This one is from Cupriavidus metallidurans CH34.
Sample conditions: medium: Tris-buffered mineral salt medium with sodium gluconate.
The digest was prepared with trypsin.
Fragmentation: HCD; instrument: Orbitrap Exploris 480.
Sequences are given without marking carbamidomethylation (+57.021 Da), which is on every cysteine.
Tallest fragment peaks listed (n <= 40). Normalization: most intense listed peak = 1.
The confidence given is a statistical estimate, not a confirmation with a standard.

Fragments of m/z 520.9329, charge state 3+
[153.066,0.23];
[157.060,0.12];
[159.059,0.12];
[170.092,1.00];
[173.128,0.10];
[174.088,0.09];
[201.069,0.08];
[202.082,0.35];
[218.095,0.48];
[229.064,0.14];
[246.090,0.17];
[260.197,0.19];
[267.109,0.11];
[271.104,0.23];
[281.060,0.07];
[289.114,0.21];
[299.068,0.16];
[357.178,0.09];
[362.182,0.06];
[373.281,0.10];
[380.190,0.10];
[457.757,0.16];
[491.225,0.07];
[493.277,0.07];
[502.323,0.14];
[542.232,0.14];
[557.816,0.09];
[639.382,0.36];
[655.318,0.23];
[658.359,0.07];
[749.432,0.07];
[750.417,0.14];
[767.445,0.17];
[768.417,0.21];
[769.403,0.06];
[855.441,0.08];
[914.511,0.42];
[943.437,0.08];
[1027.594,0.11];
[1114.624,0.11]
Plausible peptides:
- NMSNSLFQHELIK - 99%
Chemical formula: C68H109N19O21S; Theoretical neutral mass: 1559.7766 Da; Matched intensity: 61%; Cleavages seen: 9 of 12; Stretches of unproven order: N1-M2, S3-N4, I12-K13
Matched peaks: 174.088 [int. SN-CO] | 202.082 [int. SN] | 218.095 [a2] | 229.064 [b2-NH3] | 246.090 [b2] | 260.197 [y2] | 267.109 [int. HE] | 271.104 [int. SNS-H2O] | 289.114 [int. SNS] | 362.182 [int. HEL-H2O] | 373.281 [y3] | 380.190 [int. HEL] | 457.757 [y7 2+] | 493.277 [int. HELI] | 502.323 [y4] | 542.232 [int. FQHE] | 557.816 [y9 2+] | 639.382 [y5] | 658.359 [y11 2+] | 749.432 [y6-H2O] | 750.417 [y6-NH3] | 767.445 [y6] | 914.511 [y7] | 1027.594 [y8] | 1114.624 [y9]